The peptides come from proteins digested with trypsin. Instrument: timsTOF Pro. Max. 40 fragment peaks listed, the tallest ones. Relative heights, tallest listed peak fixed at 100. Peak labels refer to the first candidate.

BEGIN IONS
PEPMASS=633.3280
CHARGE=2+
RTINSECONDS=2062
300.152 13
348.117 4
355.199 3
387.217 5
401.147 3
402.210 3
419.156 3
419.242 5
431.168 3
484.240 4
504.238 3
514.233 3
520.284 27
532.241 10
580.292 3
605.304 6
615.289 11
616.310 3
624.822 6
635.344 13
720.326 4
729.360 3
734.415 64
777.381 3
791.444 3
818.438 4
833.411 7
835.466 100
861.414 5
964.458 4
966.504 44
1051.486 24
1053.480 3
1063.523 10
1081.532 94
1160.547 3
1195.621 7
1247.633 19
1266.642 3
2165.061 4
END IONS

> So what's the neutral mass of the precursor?
In daltons, 1264.641, from (m/z − 1.00728) × 2.

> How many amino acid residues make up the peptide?
Number of residues: 11.

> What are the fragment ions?
300.152 b3 | 402.210 y3-NH3 | 419.242 y3 | 514.233 b5-H2O | 520.284 y4 | 532.241 b5 | 624.822 parent-NH3++ | 734.415 y6 | 818.438 y7-NH3 | 835.466 y7 | 966.504 y8 | 1063.523 y9-H2O | 1081.532 y9

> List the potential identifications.
ALDMTTLTIMR
Reliability: 0.99
Close rivals: none

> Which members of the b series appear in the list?
b3 and b5.

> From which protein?
AAA+ ATPase domain-containing protein (PDIGIT_LOCUS14798, A0A9W4XRI9), residues 103 to 113.

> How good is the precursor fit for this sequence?
The m/z should be 633.3332 in theory, so the error is -8.3 ppm.

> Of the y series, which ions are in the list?
y3, y4, y6, y7, y8 and y9.